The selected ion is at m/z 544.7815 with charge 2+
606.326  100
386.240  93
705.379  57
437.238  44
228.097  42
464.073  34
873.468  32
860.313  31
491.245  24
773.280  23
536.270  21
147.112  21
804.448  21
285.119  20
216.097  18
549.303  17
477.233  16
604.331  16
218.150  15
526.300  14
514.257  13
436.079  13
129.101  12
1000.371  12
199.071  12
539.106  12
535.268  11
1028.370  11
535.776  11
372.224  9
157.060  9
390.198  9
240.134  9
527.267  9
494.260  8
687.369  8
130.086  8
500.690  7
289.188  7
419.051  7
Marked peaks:
| m/z | ion |
|---|---|
| 147.112 | y1 +K |
| 390.198 | y3 +NE |
| 491.245 | y4 +T |
| 604.331 | y5 +I |
| 705.379 | y6 +T |
| 804.448 | y7 +V |
| 873.468 | y8 +S[-18.0106] |
| 437.238 | y8²⁺ |
| 494.260 | y9²⁺ +N |
| 216.097 | b2 +TN |
| 285.119 | b3 +S[-18.0106] |
| 129.101 | y1-H2O |
| 130.086 | y1-NH3 |
| 687.369 | y6-H2O |
| 199.071 | b2-NH3 |
| 535.776 | p-H2O²⁺ |
| 536.270 | p-NH3²⁺ |
Best candidate: TNS[-18.0106]VTITNEK (strong, 90%)
Modifications: dehydration on S3
Formula: C45H77N13O18
Precursor mass error: -2.3 ppm
Intensity explained: 40%
Observed mass: 1087.548 Da

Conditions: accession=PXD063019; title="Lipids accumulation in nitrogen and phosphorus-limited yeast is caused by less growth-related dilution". The study's record names Yarrowia lipolytica and Rhodotorula toruloides. The sample: strain: IFO0880; material: cells; method: label-free data-dependent acquisition, Orbitrap Fusion Lumos. Proteolysis was carried out with trypsin. The spectra were recorded with HCD fragmentation.